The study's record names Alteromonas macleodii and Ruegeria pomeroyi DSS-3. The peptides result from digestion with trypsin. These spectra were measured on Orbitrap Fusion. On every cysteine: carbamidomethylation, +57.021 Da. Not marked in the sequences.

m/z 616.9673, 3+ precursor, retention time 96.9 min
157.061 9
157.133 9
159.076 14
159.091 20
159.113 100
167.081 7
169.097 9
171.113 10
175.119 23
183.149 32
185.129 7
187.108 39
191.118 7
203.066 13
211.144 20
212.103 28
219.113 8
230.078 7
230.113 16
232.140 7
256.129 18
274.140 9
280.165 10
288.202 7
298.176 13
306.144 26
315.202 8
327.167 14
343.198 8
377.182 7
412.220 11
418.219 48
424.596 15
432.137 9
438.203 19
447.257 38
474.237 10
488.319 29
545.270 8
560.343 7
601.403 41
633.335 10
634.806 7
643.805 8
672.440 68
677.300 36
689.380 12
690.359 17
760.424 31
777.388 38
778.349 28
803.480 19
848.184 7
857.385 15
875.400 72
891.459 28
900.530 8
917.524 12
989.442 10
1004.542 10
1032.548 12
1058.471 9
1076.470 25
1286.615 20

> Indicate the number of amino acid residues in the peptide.
The peptide has 18 residues.

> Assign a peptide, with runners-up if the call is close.
SVSAFAPISNPTGSDWGR (prob. 0.99)

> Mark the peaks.
- internal SA, 159.076
- imm(W), 159.091
- a2, 159.113
- b2-H2O, 169.097
- y1, 175.119
- internal PI-CO, 183.149
- b2, 187.108
- internal AF-CO, 191.118
- internal PI, 211.144
- internal NP, 212.103
- internal AF, 219.113
- y2, 232.140
- b3-H2O, 256.129
- b3, 274.140
- internal PIS-H2O, 280.165
- internal PIS, 298.176
- internal SAF, 306.144
- b4-H2O, 327.167
- internal SAFA, 377.182
- internal PISN, 412.220
- y3, 418.219
- y8++, 438.203
- b5-H2O, 474.237
- b6-H2O, 545.270
- y12-H2O++, 634.806
- y12++, 643.805
- y6, 677.300
- y7, 778.349
- y8-H2O, 857.385
- y8, 875.400
- y9, 989.442
- y10-H2O, 1058.471
- y10, 1076.470
- y12, 1286.615
Another precursor seems to contribute: SDDNMALSILR (2+), giving b2 203.066, y2 288.202, b4 432.137, y4 488.319, y5 601.403, y6 672.440, y7 803.480, y8 917.524, y9 1032.548